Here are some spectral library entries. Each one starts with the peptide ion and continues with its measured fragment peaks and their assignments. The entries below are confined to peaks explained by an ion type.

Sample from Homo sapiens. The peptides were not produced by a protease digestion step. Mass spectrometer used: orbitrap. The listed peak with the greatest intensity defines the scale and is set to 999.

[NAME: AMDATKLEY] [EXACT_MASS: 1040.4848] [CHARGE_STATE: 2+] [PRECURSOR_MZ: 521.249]
74.061 Th / 33 Imm-T
84.045 Th / 51 Imm-E-H2O
84.081 Th / 174 Imm-K-NH3
86.097 Th / 352 Imm-L/I
102.055 Th / 26 Imm-E
104.053 Th / 154 Imm-M
136.076 Th / 369 Imm-Y
175.090 Th / 999 a2
182.081 Th / 361 y1
187.071 Th / 55 internal DA
203.084 Th / 260 b2
212.139 Th / 60 internal TK-H2O
230.150 Th / 175 internal TK
243.134 Th / 44 internal LE
247.075 Th / 90 internal MD
288.120 Th / 44 internal DAT
293.112 Th / 91 y2-H2O
301.187 Th / 27 internal ATK
318.113 Th / 130 b3
325.223 Th / 27 internal TKL-H2O
343.235 Th / 29 internal TKL
414.271 Th / 59 internal ATKL
416.212 Th / 89 internal DATK
472.272 Th / 65 internal TKLE
552.301 Th / 120 y4
653.346 Th / 89 y5
713.362 Th / 29 b7-H2O
724.391 Th / 125 y6
731.365 Th / 28 b7
821.404 Th / 35 y7-H2O
839.416 Th / 342 y7
860.423 Th / 37 b8
Probability correct: 99%

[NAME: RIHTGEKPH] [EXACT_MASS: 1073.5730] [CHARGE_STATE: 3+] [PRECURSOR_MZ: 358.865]
84.081 Th / 254 Imm-K-NH3
110.071 Th / 999 Imm-H
112.087 Th / 55 Imm-R-NH3
156.076 Th / 337 y1
204.129 Th / 177 b3(2+)
235.118 Th / 288 y2-H2O
242.197 Th / 135 a2
245.646 Th / 63 b4-H2O(2+)
253.130 Th / 504 y2
270.193 Th / 348 b2
334.668 Th / 74 y6(2+)
352.863 Th / 534 p-H2O(3+)
402.726 Th / 90 b7-H2O(2+)
407.250 Th / 368 b3
567.283 Th / 104 y5
Probability correct: 98%

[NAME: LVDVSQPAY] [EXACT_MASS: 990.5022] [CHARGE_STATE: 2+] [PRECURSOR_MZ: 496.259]
70.065 Th / 999 Imm-P
72.081 Th / 195 Imm-V
84.045 Th / 111 Imm-Q-NH3
86.097 Th / 401 Imm-L/I
101.071 Th / 111 Imm-Q
136.075 Th / 376 Imm-Y
141.102 Th / 164 internal PA-CO
169.097 Th / 322 internal PA
182.081 Th / 454 y1
185.165 Th / 400 a2
187.108 Th / 109 internal VS
198.087 Th / 57 internal SQ-H2O
213.160 Th / 190 b2
216.097 Th / 118 internal SQ
226.119 Th / 14 internal QP
253.118 Th / 100 y2
284.125 Th / 42 internal DVS-H2O
297.156 Th / 20 internal QPA
302.133 Th / 21 internal DVS
315.166 Th / 20 internal VSQ
328.186 Th / 345 b3
350.172 Th / 410 y3
399.261 Th / 117 a4
427.254 Th / 144 b4
430.194 Th / 47 internal DVSQ
514.287 Th / 62 b5
624.335 Th / 285 b6-H2O
625.322 Th / 68 b6-NH3
642.346 Th / 215 b6
Probability correct: 99%

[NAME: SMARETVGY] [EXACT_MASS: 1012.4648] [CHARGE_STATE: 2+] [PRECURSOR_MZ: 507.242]
72.080 Th / 453 Imm-V
74.060 Th / 143 Imm-T
84.045 Th / 156 Imm-E-H2O
102.055 Th / 84 Imm-E
104.053 Th / 53 Imm-M
136.076 Th / 820 Imm-Y
182.081 Th / 999 y1
191.084 Th / 201 a2
219.079 Th / 62 b2
239.102 Th / 637 y2
446.217 Th / 50 b4
648.309 Th / 74 a6
658.298 Th / 74 b6-H2O
676.307 Th / 409 b6
747.381 Th / 631 a7
775.380 Th / 530 b7
795.401 Th / 430 y7
832.389 Th / 523 b8
Probability correct: 99%

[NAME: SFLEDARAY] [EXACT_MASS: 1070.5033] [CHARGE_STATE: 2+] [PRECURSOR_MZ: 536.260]
84.045 Th / 35 Imm-E-H2O
86.097 Th / 434 Imm-L/I
88.040 Th / 14 Imm-D
102.055 Th / 52 Imm-E
120.081 Th / 267 Imm-F
136.075 Th / 361 Imm-Y
182.081 Th / 352 y1
207.113 Th / 999 a2
215.139 Th / 64 internal LE-CO
225.124 Th / 11 internal LE-H2O
235.108 Th / 320 b2
243.134 Th / 43 internal LE
245.076 Th / 54 internal ED
253.119 Th / 23 y2
348.192 Th / 19 b3
358.160 Th / 17 internal LED
480.257 Th / 463 y4
595.283 Th / 307 y5
706.312 Th / 36 y6-H2O
707.299 Th / 18 y6-NH3
724.325 Th / 512 y6
819.404 Th / 13 b7
837.410 Th / 646 y7
Probability correct: 99%

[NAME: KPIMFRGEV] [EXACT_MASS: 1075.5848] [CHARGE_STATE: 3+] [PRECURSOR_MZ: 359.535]
84.045 Th / 30 Imm-E-H2O
84.081 Th / 999 Imm-K-NH3
86.097 Th / 531 Imm-L/I
101.107 Th / 47 a1
102.055 Th / 21 Imm-E
104.053 Th / 331 Imm-M
118.087 Th / 243 y1
120.081 Th / 284 Imm-F
183.149 Th / 107 internal PI-CO
187.072 Th / 22 internal GE
209.128 Th / 120 b2-NH3
211.144 Th / 70 internal PI
226.154 Th / 205 b2
229.119 Th / 27 y2-H2O
321.229 Th / 227 b3-H2O
339.239 Th / 361 b3
442.242 Th / 42 y4-H2O
460.248 Th / 21 y4
470.275 Th / 93 b4
471.255 Th / 24 b8-H2O(2+)
471.744 Th / 39 b8-NH3(2+)
490.239 Th / 87 internal FRGE
589.308 Th / 267 y5-H2O
607.318 Th / 267 y5
645.354 Th / 32 internal PIMFR
702.375 Th / 39 internal PIMFRG
720.350 Th / 29 y6-H2O
738.347 Th / 32 y6
959.508 Th / 186 b8
1076.591 Th / 272 p
Probability correct: 99%